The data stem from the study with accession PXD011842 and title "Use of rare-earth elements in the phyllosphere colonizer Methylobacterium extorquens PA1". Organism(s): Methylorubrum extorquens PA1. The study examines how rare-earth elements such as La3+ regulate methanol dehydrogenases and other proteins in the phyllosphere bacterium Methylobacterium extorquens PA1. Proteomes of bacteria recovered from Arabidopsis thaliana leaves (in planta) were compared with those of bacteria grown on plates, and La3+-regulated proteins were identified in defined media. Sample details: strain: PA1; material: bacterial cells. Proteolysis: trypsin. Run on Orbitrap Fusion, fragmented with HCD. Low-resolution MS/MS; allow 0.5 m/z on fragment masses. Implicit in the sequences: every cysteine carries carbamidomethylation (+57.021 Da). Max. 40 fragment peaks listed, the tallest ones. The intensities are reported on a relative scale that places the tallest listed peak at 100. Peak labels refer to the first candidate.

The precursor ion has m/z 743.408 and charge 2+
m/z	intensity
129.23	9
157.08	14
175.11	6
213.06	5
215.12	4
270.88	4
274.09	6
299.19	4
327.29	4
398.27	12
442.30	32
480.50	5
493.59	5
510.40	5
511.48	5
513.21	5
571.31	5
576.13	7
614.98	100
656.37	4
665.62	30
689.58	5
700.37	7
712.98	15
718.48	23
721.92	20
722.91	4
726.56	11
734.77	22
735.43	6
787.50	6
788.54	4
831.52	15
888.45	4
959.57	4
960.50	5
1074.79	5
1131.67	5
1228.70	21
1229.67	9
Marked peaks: 175.11 [y1 +R], 442.30 [y4 +PGI], 571.31 [y5 +E], 718.48 [y6 +F], 831.52 [y7 +L], 959.57 [y8 +K], 480.50 [y8++], 1131.67 [y10 +GD], 1228.70 [y11 +P], 614.98 [y11++], 665.62 [y12++ +T], 157.08 [b1 +[+43.0058]-L], 700.37 [y6-H2O], 129.23 [a1], 1229.67 [y11 iso1]
Ranked matches:
  [+43.0058]-LTPGDKLFEPGIR [90%]
Modified residues: carbamylation on the N-terminus
Elemental formula: C67H108N18O20
Explained intensity: 62%
Backbone bonds with an ion: 9 of 12
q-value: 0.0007
Taxon: Methylorubrum extorquens
Neutral mass: 1484.801 Da
Order taken from the database: G4-D5, P10-I12